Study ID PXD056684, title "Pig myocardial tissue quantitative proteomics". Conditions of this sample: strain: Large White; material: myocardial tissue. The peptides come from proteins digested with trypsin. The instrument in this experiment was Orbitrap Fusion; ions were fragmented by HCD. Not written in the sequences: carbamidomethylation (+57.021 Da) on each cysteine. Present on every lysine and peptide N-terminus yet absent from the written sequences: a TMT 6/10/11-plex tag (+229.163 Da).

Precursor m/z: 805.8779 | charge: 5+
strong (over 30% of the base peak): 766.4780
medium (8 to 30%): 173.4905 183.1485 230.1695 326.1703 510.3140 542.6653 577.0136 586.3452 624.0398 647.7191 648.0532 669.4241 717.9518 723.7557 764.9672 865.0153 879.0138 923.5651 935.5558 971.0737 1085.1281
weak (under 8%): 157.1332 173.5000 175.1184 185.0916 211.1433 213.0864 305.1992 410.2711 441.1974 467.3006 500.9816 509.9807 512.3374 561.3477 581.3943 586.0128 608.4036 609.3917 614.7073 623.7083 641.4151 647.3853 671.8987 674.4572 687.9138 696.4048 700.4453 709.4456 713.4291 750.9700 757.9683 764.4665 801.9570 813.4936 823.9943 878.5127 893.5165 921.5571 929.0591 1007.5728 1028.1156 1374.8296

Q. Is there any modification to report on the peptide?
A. No, there is none to report.

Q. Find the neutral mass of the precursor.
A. 4024.353 Da, calculated as (m/z − 1.00728) × 5.

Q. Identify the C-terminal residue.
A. Arginine [R].

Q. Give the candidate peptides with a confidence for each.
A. SKPSKPSEPMLALDPIDPPGKPIPLNITR
Probability: 0.99

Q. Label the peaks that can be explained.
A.
175.1184,y1
713.4291,y6
923.5651,y8
669.4241,y10++
717.9518,y11++
766.4780,y12++
823.9943,y13++
929.0591,y15++
674.4572,b2
608.4036,b5++
700.4453,b7++
467.3006,b7+++
764.9672,b8++
510.3140,b8+++
813.4936,b9++
542.6653,b9+++
879.0138,b10++
586.3452,b10+++
935.5558,b11++
624.0398,b11+++
971.0737,b12++
647.7191,b12+++
1085.1281,b14++
723.7557,b14+++
696.4048,y6-NH3
709.4456,y11-NH3++
757.9683,y12-NH3++
183.1485,PI-CO internal
185.0916,PS internal
211.1433,PI internal
213.0864,DP internal
326.1703,LDP internal
441.1974,DPID internal
512.3374,PGK internal
609.3917,PPGK internal
230.1695,cleaved tag
648.0532,b12+++ iso1

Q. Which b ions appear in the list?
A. b2, b5, b7, b8, b9, b10, b11, b12 and b14.

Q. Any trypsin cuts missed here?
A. Zero missed sites.

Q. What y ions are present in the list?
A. y1, y6, y8, y10, y11, y12, y13 and y15.

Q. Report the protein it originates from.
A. Titin (A0A480SN35), residues 16117 to 16145; it is shared, with other genes numbering 19.